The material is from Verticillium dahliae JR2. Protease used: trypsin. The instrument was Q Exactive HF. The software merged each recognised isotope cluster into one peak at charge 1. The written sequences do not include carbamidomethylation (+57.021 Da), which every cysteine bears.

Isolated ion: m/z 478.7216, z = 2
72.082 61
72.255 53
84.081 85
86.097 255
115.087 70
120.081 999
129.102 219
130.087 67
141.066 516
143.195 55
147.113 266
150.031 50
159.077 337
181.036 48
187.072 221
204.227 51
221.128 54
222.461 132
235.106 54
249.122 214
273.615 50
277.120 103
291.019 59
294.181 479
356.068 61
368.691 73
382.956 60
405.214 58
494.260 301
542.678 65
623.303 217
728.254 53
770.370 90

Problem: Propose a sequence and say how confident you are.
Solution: {"ADFEAEFK": "99%"}

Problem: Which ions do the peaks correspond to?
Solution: 84.081 = imm(K-NH3); 120.081 = imm(F); 129.102 = y1-H2O; 130.087 = y1-NH3; 147.113 = y1; 159.077 = a2; 187.072 = b2; 249.122 = internal-FE-CO; 277.120 = internal-FE; 294.181 = y2; 405.214 = y3-H2O; 494.260 = y4; 623.303 = y5; 770.370 = y6

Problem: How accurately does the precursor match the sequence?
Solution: The error is -0.1 ppm relative to the theoretical m/z of 478.7216.

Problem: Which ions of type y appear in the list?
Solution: y1, y2, y4, y5 and y6.

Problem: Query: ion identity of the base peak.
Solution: m/z 120.081: imm(F), the immonium ion of phenylalanine.

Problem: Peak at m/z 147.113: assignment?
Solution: It is y1 at m/z 147.113: the last residue (K), charge 1+.